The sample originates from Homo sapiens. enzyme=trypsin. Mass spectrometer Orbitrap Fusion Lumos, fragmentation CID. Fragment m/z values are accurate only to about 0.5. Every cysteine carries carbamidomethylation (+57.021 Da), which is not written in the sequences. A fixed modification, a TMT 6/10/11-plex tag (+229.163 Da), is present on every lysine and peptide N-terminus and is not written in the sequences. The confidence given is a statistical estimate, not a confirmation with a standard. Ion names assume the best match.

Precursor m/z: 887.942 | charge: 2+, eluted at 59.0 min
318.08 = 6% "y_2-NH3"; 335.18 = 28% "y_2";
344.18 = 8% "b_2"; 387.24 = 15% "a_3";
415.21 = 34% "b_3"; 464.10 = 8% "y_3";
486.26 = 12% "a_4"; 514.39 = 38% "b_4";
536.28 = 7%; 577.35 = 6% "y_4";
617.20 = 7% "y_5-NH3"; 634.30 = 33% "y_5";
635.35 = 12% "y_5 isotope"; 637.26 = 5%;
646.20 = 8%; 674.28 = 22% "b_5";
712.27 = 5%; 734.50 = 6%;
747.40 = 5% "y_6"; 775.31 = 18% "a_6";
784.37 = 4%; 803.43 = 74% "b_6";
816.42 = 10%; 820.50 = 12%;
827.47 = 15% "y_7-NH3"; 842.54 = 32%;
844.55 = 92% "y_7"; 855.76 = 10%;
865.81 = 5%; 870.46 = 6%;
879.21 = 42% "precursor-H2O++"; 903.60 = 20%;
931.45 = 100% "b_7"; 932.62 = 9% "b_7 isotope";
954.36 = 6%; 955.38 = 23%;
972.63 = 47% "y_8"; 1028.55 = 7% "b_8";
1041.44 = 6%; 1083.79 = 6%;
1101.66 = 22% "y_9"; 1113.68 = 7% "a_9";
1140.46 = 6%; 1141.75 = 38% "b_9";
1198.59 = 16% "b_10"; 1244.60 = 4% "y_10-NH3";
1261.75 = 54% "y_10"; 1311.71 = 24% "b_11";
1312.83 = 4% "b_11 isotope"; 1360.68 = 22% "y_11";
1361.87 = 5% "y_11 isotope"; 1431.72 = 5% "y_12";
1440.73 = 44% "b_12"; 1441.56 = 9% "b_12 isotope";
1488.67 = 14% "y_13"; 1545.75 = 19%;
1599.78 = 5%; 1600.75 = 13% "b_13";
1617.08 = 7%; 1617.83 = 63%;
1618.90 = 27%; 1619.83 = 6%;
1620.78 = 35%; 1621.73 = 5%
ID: GGAVCEQPLGLECR (almost certain)
Modifications: only the fixed ones; Chemical formula: C70[13C]4H124N21[15N]O24S2; Explained intensity: 73%; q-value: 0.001; From protein: Mucin-5B (MUC5B, Q9HC84); Protein's organism: Homo sapiens; Peptide ends: one end was not made by the enzyme